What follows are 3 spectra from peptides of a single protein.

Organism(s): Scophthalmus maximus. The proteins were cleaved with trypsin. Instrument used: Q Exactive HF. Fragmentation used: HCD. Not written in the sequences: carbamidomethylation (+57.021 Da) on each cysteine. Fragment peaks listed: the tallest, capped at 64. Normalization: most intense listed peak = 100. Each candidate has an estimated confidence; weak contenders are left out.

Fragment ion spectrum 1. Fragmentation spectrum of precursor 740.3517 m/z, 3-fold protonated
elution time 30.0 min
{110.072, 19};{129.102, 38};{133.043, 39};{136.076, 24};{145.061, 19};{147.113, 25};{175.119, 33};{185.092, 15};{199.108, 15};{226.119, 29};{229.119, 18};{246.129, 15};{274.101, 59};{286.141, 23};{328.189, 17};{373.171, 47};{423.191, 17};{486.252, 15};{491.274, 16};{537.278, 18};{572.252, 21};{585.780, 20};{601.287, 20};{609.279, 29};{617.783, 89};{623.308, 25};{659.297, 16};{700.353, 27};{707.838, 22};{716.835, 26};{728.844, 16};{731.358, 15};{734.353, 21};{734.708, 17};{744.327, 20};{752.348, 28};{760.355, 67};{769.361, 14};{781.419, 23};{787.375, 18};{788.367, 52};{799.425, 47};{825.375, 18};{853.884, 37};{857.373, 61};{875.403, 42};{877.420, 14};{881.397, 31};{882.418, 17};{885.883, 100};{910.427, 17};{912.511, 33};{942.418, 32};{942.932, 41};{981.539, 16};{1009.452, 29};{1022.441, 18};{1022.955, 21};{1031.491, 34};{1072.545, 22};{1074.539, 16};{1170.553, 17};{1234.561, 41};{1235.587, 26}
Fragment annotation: 147.113 (y1 +K) | 423.191 (y3 +M[+15.9949]E) | 623.308 (y5 +TV) | 752.348 (y6 +E) | 881.397 (y7 +E) | 1009.452 (y8 +Q) | 1234.561 (y10 +PQ) | 617.783 (y10++) | 716.835 (y12++ +PT) | 760.355 (y13++ +S) | 145.061 (b2 +SG) | 274.101 (b3 +E) | 373.171 (b4 +V) | 486.252 (b5 +L) | 601.287 (b6 +D) | 700.353 (b7 +V) | 787.375 (b8 +S) | 129.102 (y1-H2O) | 609.279 (y10-NH3++) | 659.297 (y11-H2O++) | 707.838 (y12-H2O++) | 734.353 (precursor-H2O+++) | 286.141 (internal-GEV) | 328.189 (internal-VLD)
Rank 1: SGEVLDVSPTPQQEETVM[+15.9949]EK (99%)

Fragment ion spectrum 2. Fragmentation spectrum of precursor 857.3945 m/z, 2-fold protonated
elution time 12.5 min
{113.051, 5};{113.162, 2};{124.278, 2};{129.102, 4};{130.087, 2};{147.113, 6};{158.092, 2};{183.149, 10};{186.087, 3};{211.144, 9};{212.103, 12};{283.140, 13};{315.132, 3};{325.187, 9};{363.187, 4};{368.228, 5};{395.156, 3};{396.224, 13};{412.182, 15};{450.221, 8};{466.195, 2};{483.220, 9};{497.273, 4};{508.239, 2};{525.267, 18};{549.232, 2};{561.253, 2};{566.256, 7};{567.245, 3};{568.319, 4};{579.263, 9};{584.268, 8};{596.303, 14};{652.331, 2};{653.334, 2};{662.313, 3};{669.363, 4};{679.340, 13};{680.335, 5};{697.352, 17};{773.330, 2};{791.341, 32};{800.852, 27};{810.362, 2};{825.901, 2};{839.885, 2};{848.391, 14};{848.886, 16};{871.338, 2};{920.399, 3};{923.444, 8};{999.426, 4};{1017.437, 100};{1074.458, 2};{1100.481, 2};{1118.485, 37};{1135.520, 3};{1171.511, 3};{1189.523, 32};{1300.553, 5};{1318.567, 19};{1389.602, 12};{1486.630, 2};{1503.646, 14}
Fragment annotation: 147.113 (y1 +K) | 363.187 (y3 +SE) | 450.221 (y4 +S) | 579.263 (y5 +E) | 791.341 (y7 +PD) | 1017.437 (y9 +PE) | 1118.485 (y10 +T) | 1189.523 (y11 +A) | 1318.567 (y12 +E) | 1389.602 (y13 +A) | 1503.646 (y14 +N) | 800.852 (y15++ +P) | 211.144 (b2 +LP) | 325.187 (b3 +N) | 396.224 (b4 +A) | 525.267 (b5 +E) | 596.303 (b6 +A) | 697.352 (b7 +T) | 923.444 (b9 +PE) | 1135.520 (b11 +PD) | 129.102 (y1-H2O) | 130.087 (y1-NH3) | 561.253 (y5-H2O) | 773.330 (y7-H2O) | 999.426 (y9-H2O) | 1100.481 (y10-H2O) | 1171.511 (y11-H2O) | 1300.553 (y12-H2O) | 1486.630 (y14-NH3) | 508.239 (b5-NH3) | 679.340 (b7-H2O) | 183.149 (a2) | 368.228 (a4) | 497.273 (a5) | 848.391 (precursor-H2O++) | 848.886 (precursor-NH3++) | 158.092 (internal-NA-CO) | 186.087 (internal-NA) | 212.103 (internal-PN) | 283.140 (internal-PNA) | 315.132 (internal-NAE) | 412.182 (internal-PNAE) | 483.220 (internal-PNAEA) | 584.268 (internal-PNAEAT)
Rank 1: LPNAEATPEPDESSEK (99%)

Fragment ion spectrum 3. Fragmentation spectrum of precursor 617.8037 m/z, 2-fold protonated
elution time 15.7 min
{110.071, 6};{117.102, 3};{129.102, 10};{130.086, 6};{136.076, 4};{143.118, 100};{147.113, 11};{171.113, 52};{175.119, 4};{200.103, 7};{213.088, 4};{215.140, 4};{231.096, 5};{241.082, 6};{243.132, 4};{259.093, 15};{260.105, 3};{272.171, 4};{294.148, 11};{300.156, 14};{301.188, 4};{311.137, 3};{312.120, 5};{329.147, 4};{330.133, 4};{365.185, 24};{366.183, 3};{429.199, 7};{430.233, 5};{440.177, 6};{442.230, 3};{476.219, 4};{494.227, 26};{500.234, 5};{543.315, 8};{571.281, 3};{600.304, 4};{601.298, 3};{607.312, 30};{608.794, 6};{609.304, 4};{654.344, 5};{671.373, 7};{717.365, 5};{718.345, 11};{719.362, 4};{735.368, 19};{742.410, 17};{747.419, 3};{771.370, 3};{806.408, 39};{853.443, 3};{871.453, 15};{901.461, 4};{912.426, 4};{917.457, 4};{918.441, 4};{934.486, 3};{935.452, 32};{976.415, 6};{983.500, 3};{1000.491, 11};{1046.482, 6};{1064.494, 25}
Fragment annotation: 147.113 (y1 +K) | 294.148 (y2 +M[+15.9949]) | 365.185 (y3 +A) | 494.227 (y4 +E) | 607.312 (y5 +L) | 735.368 (y6 +Q) | 806.408 (y7 +A) | 935.452 (y8 +E) | 1064.494 (y9 +E) | 171.113 (b2 +GL) | 300.156 (b3 +E) | 429.199 (b4 +E) | 500.234 (b5 +A) | 129.102 (y1-H2O) | 130.086 (y1-NH3) | 301.188 (y3-CH4SO) | 430.233 (y4-CH4SO) | 476.219 (y4-H2O) | 543.315 (y5-CH4SO) | 671.373 (y6-CH4SO) | 717.365 (y6-H2O) | 718.345 (y6-NH3) | 742.410 (y7-CH4SO) | 871.453 (y8-CH4SO) | 1000.491 (y9-CH4SO) | 1046.482 (y9-H2O) | 143.118 (a2) | 608.794 (precursor-H2O++) | 200.103 (internal-AQ) | 215.140 (internal-LE-CO) | 231.096 (internal-EE-CO) | 241.082 (internal-EE-H2O) | 243.132 (internal-LE) | 259.093 (internal-EE) | 311.137 (internal-EAQ-H2O) | 329.147 (internal-EAQ) | 442.230 (internal-EAQL)
Rank 1: GLEEAQLEAM[+15.9949]K (99%)

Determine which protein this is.
2',3'-cyclic-nucleotide 3'-phosphodiesterase (cnp, A0A8D3A4N8).

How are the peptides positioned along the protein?
SGEVLDVSPTPQQEETVMEK (37-56), LPNAEATPEPDESSEK (130-145), GLEEAQLEAMK (513-523).

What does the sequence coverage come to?
Covered residues: 47/767 (6%).